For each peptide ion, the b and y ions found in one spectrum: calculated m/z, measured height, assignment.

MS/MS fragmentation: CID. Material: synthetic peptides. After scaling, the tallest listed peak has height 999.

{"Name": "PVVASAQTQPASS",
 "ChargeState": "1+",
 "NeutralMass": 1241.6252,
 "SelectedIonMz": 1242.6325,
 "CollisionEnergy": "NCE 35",
 "mz_array": [525.3031, 590.2780, 653.3617, 718.3366, 754.4094, 789.3737, 876.4058, 882.4680, 947.4429, 979.5208, 1050.5579, 1137.5898],
 "intensity_array": [30, 10, 120, 50, 80, 20, 20, 999, 40, 30, 110, 150],
 "ann": ["b6", "y6", "b7", "y7", "b8", "y8", "y9", "b9", "y10", "b10", "b11", "b12"]}

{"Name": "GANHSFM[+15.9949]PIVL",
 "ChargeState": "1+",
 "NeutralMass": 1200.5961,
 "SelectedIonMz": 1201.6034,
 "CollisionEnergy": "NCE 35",
 "mz_array": [380.1677, 441.3072, 467.1997, 588.3425, 614.2681, 761.3035, 959.5019, 971.4404, 1070.5088, 1073.5448, 1144.5819],
 "intensity_array": [10, 20, 30, 20, 60, 470, 90, 350, 999, 30, 20],
 "ann": ["b4", "y4", "b5", "y5", "b6", "b7", "y8", "b9", "b10", "y9", "y10"]}

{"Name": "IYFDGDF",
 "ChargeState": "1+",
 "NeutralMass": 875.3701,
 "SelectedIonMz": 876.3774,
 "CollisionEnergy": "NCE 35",
 "mz_array": [277.1547, 338.1347, 424.2231, 453.1616, 539.2500, 596.2715, 600.2300, 711.2985, 763.2933],
 "intensity_array": [80, 40, 70, 90, 270, 90, 819, 999, 120],
 "ann": ["b2", "y3", "b3", "y4", "b4", "b5", "y5", "b6", "y6"]}

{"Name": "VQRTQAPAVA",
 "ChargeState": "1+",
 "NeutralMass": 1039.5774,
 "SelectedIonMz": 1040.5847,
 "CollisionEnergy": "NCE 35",
 "mz_array": [357.2133, 384.2354, 428.2504, 485.2831, 556.3090, 613.3416, 657.3566, 684.3787, 781.4315, 813.4577, 852.4686, 941.5163, 951.5370],
 "intensity_array": [50, 70, 40, 70, 30, 140, 40, 280, 20, 180, 270, 20, 999],
 "ann": ["y4", "b3", "y5", "b4", "y6", "b5", "y7", "b6", "b7", "y8", "b8", "y9", "b9"]}

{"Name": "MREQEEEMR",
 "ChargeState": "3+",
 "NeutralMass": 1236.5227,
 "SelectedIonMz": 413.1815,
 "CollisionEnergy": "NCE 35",
 "mz_array": [175.1190, 209.0994, 218.1047, 273.1287, 282.6259, 288.1489, 306.1594, 337.6500, 347.1472, 402.1713, 417.1915, 435.2020, 466.6925, 545.2501, 553.7484, 564.2446, 674.2927, 693.2872, 803.3352],
 "intensity_array": [174, 65, 65, 261, 109, 239, 434, 673, 65, 977, 43, 999, 130, 434, 543, 695, 217, 217, 43],
 "ann": ["y1", "b3²⁺", "y3²⁺", "b4²⁺", "y4²⁺", "b2", "y2", "b5²⁺", "y5²⁺", "b6²⁺", "b3", "y3", "b7²⁺", "b4", "y8²⁺", "y4", "b5", "y5", "b6"]}